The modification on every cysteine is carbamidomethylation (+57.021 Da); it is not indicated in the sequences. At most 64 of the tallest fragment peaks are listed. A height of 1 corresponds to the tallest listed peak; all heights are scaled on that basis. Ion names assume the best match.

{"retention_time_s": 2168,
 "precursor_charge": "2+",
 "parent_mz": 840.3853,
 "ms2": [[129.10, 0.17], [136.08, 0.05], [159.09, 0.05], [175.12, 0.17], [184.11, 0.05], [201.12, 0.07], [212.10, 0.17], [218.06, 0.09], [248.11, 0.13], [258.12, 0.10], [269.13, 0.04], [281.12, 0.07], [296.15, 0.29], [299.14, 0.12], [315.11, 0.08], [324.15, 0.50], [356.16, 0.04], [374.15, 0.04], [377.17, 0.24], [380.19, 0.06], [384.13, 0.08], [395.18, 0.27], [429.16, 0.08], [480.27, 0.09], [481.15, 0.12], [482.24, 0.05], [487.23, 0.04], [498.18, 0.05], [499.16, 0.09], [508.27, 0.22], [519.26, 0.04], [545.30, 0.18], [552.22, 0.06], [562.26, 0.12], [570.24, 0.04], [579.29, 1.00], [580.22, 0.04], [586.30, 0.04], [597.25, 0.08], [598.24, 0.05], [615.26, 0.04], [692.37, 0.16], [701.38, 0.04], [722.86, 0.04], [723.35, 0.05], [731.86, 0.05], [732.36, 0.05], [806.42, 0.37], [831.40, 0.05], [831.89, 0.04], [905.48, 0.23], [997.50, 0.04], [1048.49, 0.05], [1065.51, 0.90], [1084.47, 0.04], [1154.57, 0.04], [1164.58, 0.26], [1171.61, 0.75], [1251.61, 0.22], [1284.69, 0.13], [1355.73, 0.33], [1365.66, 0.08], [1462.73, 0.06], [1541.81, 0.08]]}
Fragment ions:
ion	m/z
imm. Y	136.08
y1	175.12
internal-PN-CO	184.11
internal-PN	212.10
b2	218.06
internal-GPN	269.13
internal-PNS-H2O	281.12
internal-PNS	299.14
b3	315.11
internal-GPNS	356.16
internal-CVN	374.15
b4	429.16
y4	482.24
internal-CVNL	487.23
b5-H2O	498.18
b5-NH3	499.16
y5-NH3	562.26
y5	579.29
b6-H2O	597.25
y6	692.37
y13-H2O++	722.86
y13-NH3++	723.35
y13++	731.86
y13++ isotope	732.36
y7	806.42
y8	905.48
y9-NH3	1048.49
y9	1065.51
y10	1164.58
y11	1251.61
y12	1365.66
Leading candidate: CGPNSVCVNLPGSYR
Probability correct: 0.99
PTMs: only the fixed ones; Elemental formula: C69H110N22O23S2; Calculated mass: 1678.7556 Da; Precursor mass error: +0.3 ppm; Bond coverage: 11 of 14; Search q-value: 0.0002

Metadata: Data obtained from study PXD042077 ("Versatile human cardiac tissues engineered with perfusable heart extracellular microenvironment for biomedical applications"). This one is from Sus scrofa domesticus. Decellularized porcine heart extracellular matrix (HEM) hydrogel, used as a scaffold for engineered human cardiac tissues, was profiled by bottom-up proteomics. The design tests reproducibility across production batches from one donor (A#1–A#3) and across different donor hearts (A, B, C). Sample conditions: material: decellularized heart extracellular matrix hydrogel. Protease: trypsin. For these measurements the instrument was Q Exactive HF and fragmentation was done by HCD.